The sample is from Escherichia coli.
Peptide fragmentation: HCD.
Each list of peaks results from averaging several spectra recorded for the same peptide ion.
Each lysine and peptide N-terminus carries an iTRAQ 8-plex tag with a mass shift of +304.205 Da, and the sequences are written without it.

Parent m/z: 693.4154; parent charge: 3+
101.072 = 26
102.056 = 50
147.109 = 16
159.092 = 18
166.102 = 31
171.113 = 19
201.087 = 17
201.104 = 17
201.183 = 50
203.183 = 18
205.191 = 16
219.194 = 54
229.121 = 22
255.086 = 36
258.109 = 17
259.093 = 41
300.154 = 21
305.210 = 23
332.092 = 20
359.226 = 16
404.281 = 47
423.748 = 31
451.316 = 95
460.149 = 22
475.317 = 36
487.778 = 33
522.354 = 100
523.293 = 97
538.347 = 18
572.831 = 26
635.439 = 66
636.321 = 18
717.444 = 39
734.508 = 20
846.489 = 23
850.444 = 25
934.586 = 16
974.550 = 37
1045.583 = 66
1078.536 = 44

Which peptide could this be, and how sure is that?
VALEEQAVEAVLAK
Est. probability: 99%

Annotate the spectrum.
522.354 is y2, 451.316 is y1, 1045.583 is b7, 635.439 is y3, 102.056 is E immonium, 404.281 is b1, 717.444 is b4, 974.550 is b6, 475.317 is b2, 101.072 is Q immonium, 846.489 is b5, 305.210 is tag ion, 300.154 is internal AVE, 734.508 is y4, 934.586 is y6

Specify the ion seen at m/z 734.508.
m/z 734.508 represents y4, namely the last 4 residues (VLAK), charge 1+.

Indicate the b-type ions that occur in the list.
b1, b2, b4, b5, b6 and b7.

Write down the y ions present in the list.
y1, y2, y3, y4 and y6.

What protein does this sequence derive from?
Trigger factor (tig, P0A850), residues 401 to 414.